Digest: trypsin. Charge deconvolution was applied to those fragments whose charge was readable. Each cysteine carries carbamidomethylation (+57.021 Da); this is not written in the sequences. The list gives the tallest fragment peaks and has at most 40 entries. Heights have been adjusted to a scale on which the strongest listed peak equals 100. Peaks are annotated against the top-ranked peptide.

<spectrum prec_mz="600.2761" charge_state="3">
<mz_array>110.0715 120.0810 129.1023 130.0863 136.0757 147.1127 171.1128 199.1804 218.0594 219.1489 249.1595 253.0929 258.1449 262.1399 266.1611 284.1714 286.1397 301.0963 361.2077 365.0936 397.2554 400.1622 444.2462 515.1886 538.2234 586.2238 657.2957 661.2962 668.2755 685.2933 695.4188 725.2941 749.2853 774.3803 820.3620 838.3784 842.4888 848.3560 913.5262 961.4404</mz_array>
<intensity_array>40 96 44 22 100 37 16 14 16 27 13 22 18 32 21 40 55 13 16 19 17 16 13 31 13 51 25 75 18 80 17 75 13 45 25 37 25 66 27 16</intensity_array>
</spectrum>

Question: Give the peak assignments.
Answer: 147.1127 -> y1+ | 262.1399 -> y2+ | 361.2077 -> y3+ | 668.2755 -> y5+ | 725.2941 -> y6+ | 838.3784 -> y7+ | 400.1622 -> b3+ | 515.1886 -> b4+ | 586.2238 -> b5+ | 685.2933 -> b6+ | 848.3560 -> b7+ | 961.4404 -> b8+ | 129.1023 -> y1-H2O+ | 130.0863 -> y1-NH3+ | 444.2462 -> y4-CH4SO+ | 661.2962 -> y6-CH4SO+ | 774.3803 -> y7-CH4SO+ | 820.3620 -> y7-H2O+ | 657.2957 -> a6+ | 171.1128 -> internal AV | 218.0594 -> internal GC | 253.0929 -> internal DH | 286.1397 -> internal DAV | 365.0936 -> internal GCM(ox) | 110.0715 -> immonium H | 120.0810 -> immonium F | 136.0757 -> immonium Y

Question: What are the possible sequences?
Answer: FDHDAVYIIGCM(ox)VDK 99%

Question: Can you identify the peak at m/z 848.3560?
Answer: m/z 848.3560 is labelled b7+, which refers to the first 7 residues (FDHDAVY), charge 1+.

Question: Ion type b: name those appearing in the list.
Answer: b3, b4, b5, b6, b7 and b8.

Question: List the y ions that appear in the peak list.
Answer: y1, y2, y3, y5, y6 and y7.